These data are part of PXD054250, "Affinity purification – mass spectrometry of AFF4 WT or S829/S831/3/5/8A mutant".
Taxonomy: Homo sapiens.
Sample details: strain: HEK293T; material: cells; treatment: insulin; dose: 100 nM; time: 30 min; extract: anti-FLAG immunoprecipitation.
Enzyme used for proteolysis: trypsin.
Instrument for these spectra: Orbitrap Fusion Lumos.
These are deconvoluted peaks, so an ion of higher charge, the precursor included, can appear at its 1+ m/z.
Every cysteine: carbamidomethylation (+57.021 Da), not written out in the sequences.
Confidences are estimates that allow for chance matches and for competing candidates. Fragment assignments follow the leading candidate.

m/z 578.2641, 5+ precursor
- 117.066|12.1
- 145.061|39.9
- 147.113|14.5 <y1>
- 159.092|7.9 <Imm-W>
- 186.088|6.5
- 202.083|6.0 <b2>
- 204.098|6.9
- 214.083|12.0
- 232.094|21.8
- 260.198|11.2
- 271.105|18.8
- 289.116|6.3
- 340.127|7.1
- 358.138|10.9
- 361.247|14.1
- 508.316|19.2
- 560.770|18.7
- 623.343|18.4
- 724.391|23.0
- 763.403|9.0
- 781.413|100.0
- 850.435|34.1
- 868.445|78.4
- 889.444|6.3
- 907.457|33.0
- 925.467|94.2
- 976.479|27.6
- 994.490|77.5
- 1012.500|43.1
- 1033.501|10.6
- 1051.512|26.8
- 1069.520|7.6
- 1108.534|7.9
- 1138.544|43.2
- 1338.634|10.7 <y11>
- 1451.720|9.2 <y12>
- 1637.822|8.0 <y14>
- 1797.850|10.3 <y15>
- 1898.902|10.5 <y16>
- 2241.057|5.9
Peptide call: SNWEAGNT[Dehydrated]FTCSVLHEGLHNHHTEK
Estimated confidence: 0.15
Close rivals: SNWE[Dehydrated]AGNTFTCSVLHEGLHNHHTEK (confidence 0.10); SNWEAGNTFT[Dehydrated]CSVLHEGLHNHHTEK (confidence 0.10); anything else (confidence 0.65)
These differ only in where the modification sits.
Precursor neutral mass: 2886.284 Da